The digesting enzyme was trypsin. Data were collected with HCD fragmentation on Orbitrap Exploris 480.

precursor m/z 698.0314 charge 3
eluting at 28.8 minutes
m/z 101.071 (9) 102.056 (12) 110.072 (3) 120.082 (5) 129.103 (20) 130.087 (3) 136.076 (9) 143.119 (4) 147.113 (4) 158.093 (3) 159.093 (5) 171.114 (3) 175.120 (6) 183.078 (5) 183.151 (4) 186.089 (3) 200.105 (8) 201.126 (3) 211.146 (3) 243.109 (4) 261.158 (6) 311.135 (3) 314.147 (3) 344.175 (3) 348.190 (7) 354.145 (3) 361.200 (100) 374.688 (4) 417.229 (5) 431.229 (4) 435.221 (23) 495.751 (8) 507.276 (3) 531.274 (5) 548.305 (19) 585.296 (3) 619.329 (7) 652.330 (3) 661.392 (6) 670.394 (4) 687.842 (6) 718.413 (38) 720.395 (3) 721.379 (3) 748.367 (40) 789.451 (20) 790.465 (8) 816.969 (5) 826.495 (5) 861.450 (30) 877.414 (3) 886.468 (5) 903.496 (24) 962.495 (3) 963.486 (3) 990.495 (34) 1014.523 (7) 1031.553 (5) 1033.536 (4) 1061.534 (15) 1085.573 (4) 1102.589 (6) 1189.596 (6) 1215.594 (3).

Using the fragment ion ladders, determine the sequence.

The uncharged mass of the precursor at m/z 698.0314 (3+) is 2091.072 Da.

For the y series, read from the C-terminus and start from water plus a proton (19.018):
y1 147.113: +128.095 = K
y2 261.158: +114.045 = N
y3 348.190: +87.032 = S
y4 435.221: +87.031 = S
y5 548.305: +113.084 = L/I
y6 661.392: +113.087 = L/I
y7 718.413: +57.021 = G
y8 789.451: +71.038 = A
y9 903.496: +114.045 = N
y10 1031.553: +128.057 = Q
y11 1102.589: +71.036 = A
Interval from the last y ion to the full peptide (MH+): 989.49 = an unread stretch

b ions, from the N-terminus, starting at a proton (1.007):
b(n) 619.329: +618.322 = an unread stretch
b(n) 748.367: +129.038 = E
b(n) 861.450: +113.083 = L/I
b(n) 990.495: +129.045 = E
b(n) 1061.534: +71.039 = A
b(n) 1189.596: +128.062 = Q

Putting the steps together: <gap 618.322>ELEAQNAGLLSSNK. This is not a full sequence. Any L could be I.

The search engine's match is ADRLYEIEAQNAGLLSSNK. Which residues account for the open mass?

ADRLY accounts for the 618.322 gap (calc. 618.313).
Peptide mass: 2091.060 Da (calculated).

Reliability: confident, 99%
Fragment matches:
  147.11 y_1
  261.16 y_2
  348.19 y_3
  435.22 y_4
  548.31 y_5
  661.39 y_6
  718.41 y_7
  789.45 y_8
  903.50 y_9
  1031.55 y_10
  1102.59 y_11
  619.33 b_5
  748.37 b_6
  374.69 b_6++
  861.45 b_7
  431.23 b_7++
  990.50 b_8
  495.75 b_8++
  1061.53 b_9
  531.27 b_9++
  1189.60 b_10
  687.84 b_12++
  129.10 y_1-H2O
  130.09 y_1-NH3
  886.47 y_9-NH3
  1014.52 y_10-NH3
  507.28 y_10-H2O++
  1085.57 y_11-NH3
  962.50 a_8
  1033.54 a_9
  143.12 GL-CO internal
  158.09 NA-CO internal
  171.11 GL internal
  186.09 NA internal
  200.11 AQ internal
  201.13 LS internal
  243.11 QN internal
  314.15 AQN internal
  101.07 imm Q
  102.06 imm E
  136.08 imm Y